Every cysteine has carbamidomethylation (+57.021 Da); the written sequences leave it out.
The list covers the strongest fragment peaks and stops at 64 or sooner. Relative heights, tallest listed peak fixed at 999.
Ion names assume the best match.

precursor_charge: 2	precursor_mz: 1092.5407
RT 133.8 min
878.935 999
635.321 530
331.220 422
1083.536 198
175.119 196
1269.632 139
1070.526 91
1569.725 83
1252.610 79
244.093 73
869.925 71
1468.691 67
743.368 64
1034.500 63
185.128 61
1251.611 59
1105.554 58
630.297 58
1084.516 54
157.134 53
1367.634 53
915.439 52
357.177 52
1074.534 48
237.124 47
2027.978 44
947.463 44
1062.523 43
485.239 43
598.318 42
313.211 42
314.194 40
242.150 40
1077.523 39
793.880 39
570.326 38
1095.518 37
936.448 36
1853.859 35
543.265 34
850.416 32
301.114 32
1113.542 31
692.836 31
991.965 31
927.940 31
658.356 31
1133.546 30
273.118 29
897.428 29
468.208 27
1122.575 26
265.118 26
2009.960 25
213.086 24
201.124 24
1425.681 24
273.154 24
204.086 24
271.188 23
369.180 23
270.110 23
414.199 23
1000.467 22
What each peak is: 175.12: y1, 331.22: y2, 1122.58: y10, 1269.63: y11, 635.32: y11²⁺, 692.84: y12²⁺, 743.37: y13²⁺, 793.88: y14²⁺, 850.42: y15²⁺, 878.94: y16²⁺, 936.45: y17²⁺, 1000.47: y18²⁺, 185.13: b2, 485.24: b5, 598.32: b6, 915.44: b9, 1062.52: b10, 1133.55: b11, 1853.86: b18, 2009.96: b19, 313.21: y2-H2O, 314.19: y2-NH3, 543.27: y4-NH3, 630.30: y5-NH3, 947.46: y8-NH3, 1034.50: y9-NH3, 1105.55: y10-NH3, 1251.61: y11-H2O, 1252.61: y11-NH3, 1367.63: y12-NH3, 1468.69: y13-NH3, 1569.73: y14-NH3, 869.93: y16-H2O²⁺, 927.94: y17-NH3²⁺, 991.97: y18-NH3²⁺, 468.21: b5-NH3, 897.43: b9-H2O, 157.13: a2, 570.33: a6, 1083.54: p-H2O²⁺, 201.12: internal IS, 242.15: internal LQ, 244.09: internal QD, 301.11: internal QDG, 357.18: internal LQD, 414.20: internal LQDG
Assignment: ALQDGLTTDFASGFISNDRR (prob. 0.99)
Precursor mass error: +2.8 ppm | Backbone bonds with an ion: 12 of 19 | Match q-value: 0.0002 | Taxon: Caenorhabditis elegans | Residues whose order the peaks leave open: A1-L2, S12-D18

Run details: The study covers Caenorhabditis elegans and Homo sapiens. Digest: trypsin. Peptides were fragmented with HCD and the spectra were recorded on Q Exactive HF.